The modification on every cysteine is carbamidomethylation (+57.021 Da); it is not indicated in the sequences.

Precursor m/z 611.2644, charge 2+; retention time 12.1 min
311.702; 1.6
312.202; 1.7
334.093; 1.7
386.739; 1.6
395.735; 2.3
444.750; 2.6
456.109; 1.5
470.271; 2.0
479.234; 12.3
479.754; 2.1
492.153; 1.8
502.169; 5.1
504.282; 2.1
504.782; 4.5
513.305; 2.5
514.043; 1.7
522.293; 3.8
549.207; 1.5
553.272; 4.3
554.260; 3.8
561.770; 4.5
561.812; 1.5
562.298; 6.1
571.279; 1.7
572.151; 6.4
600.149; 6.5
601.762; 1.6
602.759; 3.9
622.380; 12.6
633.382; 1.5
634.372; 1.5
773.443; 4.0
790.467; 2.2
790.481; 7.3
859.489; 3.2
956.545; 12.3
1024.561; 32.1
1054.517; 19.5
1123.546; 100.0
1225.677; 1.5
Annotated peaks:
- y9, 1054.517
- y5, 622.380
- y8^2+, 479.234
- y9-H3PO4, 956.545
- b5, 600.149
- a5, 572.151
- b5-H3PO4, 502.169
- y7-NH3, 773.443
- prec-NH3^2+, 602.759
- y8-H3PO4, 859.489
- y7^2+, 395.735
- y7, 790.467
Candidate sequences:
* S[Phospho]PS[Phospho]PAPPPRR - 0.90
Molecular formula: C46H78N16O19P2
Theoretical neutral mass: 1220.5104 Da
Mass error: +3.1 ppm
Intensity explained: 31%
Bond coverage: 4 of 9
Protein match: Serine/arginine repetitive matrix protein 1 (SRRM1, Q8IYB3)

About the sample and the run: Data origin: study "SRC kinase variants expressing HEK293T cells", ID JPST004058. The sample is from Homo sapiens. The sample: strain: HEK293T; material: cell lysate; extract: TiO2 phosphopeptide enrichment. Digestion was done with trypsin.